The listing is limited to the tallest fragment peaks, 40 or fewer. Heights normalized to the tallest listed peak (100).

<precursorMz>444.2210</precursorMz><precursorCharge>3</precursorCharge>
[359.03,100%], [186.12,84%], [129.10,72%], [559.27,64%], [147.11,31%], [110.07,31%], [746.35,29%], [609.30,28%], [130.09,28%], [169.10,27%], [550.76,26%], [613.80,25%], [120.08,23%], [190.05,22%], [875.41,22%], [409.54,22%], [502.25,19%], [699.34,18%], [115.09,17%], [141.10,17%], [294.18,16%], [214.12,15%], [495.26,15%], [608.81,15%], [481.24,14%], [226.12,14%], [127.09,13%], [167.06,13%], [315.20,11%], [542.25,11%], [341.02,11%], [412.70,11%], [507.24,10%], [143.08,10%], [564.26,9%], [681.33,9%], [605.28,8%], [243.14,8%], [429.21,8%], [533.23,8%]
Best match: NVNKEHNSNFK (prob. 99%)
Chemical formula: C56H87N19O19 | Precursor error: -1.0 ppm | Matched intensity: 56% | Protein: Beta-sarcoglycan (Sgcb, P82349) | Position in protein: 33-43 | Precursor neutral mass: 1329.641 Da | Order not shown by the fragments: S8-N9
What each peak is: 110.07 imm H, 120.08 imm F, 129.10 y1-H2O, 130.09 y1-NH3, 147.11 y1, 186.12 a2, 214.12 b2, 243.14 int NK, 294.18 y2, 495.26 y4, 502.25 y8^2+, 550.76 y9-NH3^2+, 559.27 y9^2+, 608.81 y10^2+, 609.30 y5, 746.35 y6, 875.41 y7

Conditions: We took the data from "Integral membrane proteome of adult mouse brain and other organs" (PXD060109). This sample is of Mus musculus origin. Proteins were digested with trypsin.